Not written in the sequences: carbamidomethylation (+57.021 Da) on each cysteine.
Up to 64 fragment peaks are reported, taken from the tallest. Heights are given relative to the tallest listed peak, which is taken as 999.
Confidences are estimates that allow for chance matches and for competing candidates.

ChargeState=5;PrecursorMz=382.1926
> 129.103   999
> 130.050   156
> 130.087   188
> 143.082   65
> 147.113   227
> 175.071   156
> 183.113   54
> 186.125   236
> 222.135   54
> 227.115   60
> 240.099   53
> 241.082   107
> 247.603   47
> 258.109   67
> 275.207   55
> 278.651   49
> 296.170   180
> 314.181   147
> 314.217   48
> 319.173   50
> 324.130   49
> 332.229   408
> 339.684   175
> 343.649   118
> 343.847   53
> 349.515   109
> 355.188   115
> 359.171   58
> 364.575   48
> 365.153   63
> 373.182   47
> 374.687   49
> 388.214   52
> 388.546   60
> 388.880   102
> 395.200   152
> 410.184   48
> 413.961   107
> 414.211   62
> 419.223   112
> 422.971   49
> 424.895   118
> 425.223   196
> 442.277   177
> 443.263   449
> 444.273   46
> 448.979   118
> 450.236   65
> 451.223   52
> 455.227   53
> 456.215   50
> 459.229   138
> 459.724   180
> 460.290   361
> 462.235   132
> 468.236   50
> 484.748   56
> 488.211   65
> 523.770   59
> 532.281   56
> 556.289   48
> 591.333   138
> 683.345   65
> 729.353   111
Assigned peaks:
* 129.10 = y1-H2O
* 443.26 = y4-NH3
* 332.23 = y3
* 460.29 = y4
* 186.13 = internal GK
* 147.11 = y1
* 130.09 = y1-NH3
* 296.17 = y5(2+)
* 459.72 = y8-NH3(2+)
* 442.28 = y4-H2O
* 339.68 = y6(2+)
* 175.07 = a2
* 395.20 = y7-H2O(2+)
* 314.18 = internal QGK
* 591.33 = y5
* 459.23 = y8-H2O(2+)
* 355.19 = y9(3+)
* 258.11 = internal EQ
* 488.21 = b4
* 388.55 = y10(3+)+i
* 523.77 = y9-NH3(2+)
* 359.17 = b3
* 532.28 = y9(2+)
* 275.21 = y2
* 222.14 = y4-NH3(2+)
* 240.10 = internal EQ-H2O
* 388.21 = y10(3+)
* 468.24 = y8(2+)
* 314.22 = y3-H2O
* 373.18 = internal SRE
Suggested sequence: DSREEQVKQESMQGKK
Confidence in the match: 0.99
Lower-ranked matches: none
Modifications: none; Calculated mass: 1905.9214 Da; Protein match: Alsin (ALS2, Q96Q42); Protein positions: 448-463; Organism: Homo sapiens

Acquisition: Biological source: Homo sapiens. The proteins had been digested by trypsin. Fragmentation by HCD.